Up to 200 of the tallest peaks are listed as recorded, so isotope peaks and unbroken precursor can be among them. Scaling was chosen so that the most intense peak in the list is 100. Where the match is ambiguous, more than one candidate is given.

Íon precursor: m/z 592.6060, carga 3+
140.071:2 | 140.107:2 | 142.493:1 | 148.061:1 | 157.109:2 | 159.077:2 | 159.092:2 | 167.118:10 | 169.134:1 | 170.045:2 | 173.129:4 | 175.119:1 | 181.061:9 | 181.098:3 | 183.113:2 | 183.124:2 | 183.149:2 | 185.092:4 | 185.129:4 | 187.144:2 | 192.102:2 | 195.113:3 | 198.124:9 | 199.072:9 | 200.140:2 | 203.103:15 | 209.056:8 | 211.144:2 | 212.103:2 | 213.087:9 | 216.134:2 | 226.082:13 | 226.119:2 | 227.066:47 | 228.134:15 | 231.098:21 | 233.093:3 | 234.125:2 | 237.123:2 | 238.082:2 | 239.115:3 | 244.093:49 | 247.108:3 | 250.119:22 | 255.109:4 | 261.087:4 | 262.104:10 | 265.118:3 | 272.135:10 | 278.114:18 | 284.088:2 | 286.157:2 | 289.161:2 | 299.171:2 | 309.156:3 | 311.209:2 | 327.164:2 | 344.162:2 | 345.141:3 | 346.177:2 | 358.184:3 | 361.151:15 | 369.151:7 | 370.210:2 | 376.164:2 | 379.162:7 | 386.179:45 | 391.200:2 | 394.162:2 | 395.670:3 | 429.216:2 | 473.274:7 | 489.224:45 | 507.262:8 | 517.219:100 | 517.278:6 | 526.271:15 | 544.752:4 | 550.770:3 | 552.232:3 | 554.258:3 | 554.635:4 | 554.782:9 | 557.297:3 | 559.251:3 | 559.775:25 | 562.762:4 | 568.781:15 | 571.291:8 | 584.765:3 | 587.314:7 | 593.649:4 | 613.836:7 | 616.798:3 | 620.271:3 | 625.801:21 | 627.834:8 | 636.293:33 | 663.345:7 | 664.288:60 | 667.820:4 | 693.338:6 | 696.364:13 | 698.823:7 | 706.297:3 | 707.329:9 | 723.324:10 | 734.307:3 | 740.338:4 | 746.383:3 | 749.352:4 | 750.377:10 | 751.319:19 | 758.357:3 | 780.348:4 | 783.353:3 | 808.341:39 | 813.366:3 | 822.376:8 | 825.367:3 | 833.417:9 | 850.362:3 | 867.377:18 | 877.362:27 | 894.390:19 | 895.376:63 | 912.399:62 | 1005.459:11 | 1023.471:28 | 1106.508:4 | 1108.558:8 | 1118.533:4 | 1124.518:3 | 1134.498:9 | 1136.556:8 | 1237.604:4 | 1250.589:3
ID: RDNMFSGSKINYTEN
How sure: very strong, 99%
Modifications: none
Formula: C74H114N22O27S
Theoretical neutral mass: 1774.7944 Da
Precursor mass error: +1.0 ppm
Cleavages seen: 13 of 14
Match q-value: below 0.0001
Source protein: Glucose-6-phosphate isomerase (Gpi, P06745)
Position in protein: 81-95
Stretches of unproven order: R1-D2
Ion assignments: y2 +EN = 262.104, b2 +RD = 272.135, b3 +N = 386.179, b4 +M = 517.219, b5 +F = 664.288, b6 +S = 751.319, b6^2 = 376.164, b7 +G = 808.341, b8 +S = 895.376, b9 +K = 1023.471, b10 +I = 1136.556, b10^2 = 568.781, b11 +N = 1250.589, b11^2 = 625.801, b12^2 +Y = 707.329, b14^2 +TE = 822.376, y2-H2O = 244.093, y3-H2O = 345.141, b2-NH3 = 255.109, b3-NH3 = 369.151, b7-H2O^2 = 395.670, b8-H2O = 877.362, b9-H2O = 1005.459, b10-H2O = 1118.533, b10-H2O^2 = 559.775, b11-H2O^2 = 616.798, b12-NH3^2 = 698.823, b14-H2O^2 = 813.366, a3 = 358.184, a4 = 489.224, a5 = 636.293, a6 = 723.324, a7 = 780.348, a8 = 867.377, a10 = 1108.558, SK-H2O internal = 198.124, IN-CO internal = 200.140, TE-CO internal = 203.103, TE-H2O internal = 213.087, SK internal = 216.134, IN internal = 228.134, TE internal = 231.098, YT-CO internal = 237.123, YT-H2O internal = 247.108, NY-CO internal = 250.119, YT internal = 265.118, NY internal = 278.114, NYT-H2O internal = 361.151, NYT internal = 379.162, INY internal = 391.200, YTE internal = 394.162

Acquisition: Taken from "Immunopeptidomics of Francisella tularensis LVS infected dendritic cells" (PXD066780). Digestion enzyme: none used. Spectrometer: Q Exactive.